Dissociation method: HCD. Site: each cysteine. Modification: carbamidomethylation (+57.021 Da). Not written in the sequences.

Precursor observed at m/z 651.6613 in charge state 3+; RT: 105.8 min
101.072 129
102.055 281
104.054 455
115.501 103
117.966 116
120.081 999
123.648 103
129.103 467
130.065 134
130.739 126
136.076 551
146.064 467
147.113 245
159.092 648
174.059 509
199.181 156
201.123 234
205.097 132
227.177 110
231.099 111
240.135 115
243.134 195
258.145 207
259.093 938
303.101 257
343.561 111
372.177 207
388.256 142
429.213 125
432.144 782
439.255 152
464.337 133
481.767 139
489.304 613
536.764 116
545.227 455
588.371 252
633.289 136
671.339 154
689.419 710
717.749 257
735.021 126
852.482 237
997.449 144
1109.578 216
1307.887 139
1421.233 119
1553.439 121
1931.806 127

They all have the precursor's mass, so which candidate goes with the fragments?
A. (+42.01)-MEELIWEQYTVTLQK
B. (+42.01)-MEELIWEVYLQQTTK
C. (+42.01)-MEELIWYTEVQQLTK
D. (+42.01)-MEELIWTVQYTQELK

Pick A, (+42.01)-MEELIWEQYTVTLQK. Matched fragment ions of the b and y series: 11 for A, 6 for B, 7 for C and 6 for D.

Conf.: 99%
Assigned peaks:
* 147.113 = y1
* 388.256 = y3
* 489.304 = y4
* 588.371 = y5
* 689.419 = y6
* 852.482 = y7
* 1109.578 = y9
* 174.059 = b1
* 303.101 = b2
* 432.144 = b3
* 545.227 = b4
* 129.103 = y1-H2O
* 258.145 = y2-NH3
* 481.767 = y8-H2O^2+
* 146.064 = a1
* 199.181 = int(LI-CO)
* 201.123 = int(TV)
* 227.177 = int(LI)
* 231.099 = int(EE-CO)
* 243.134 = int(EL)
* 259.093 = int(EE)
* 372.177 = int(EEL)
* 429.213 = int(IWE)
* 101.072 = imm. Q
* 102.055 = imm. E
* 104.054 = imm. M
* 136.076 = imm. Y
* 159.092 = imm. W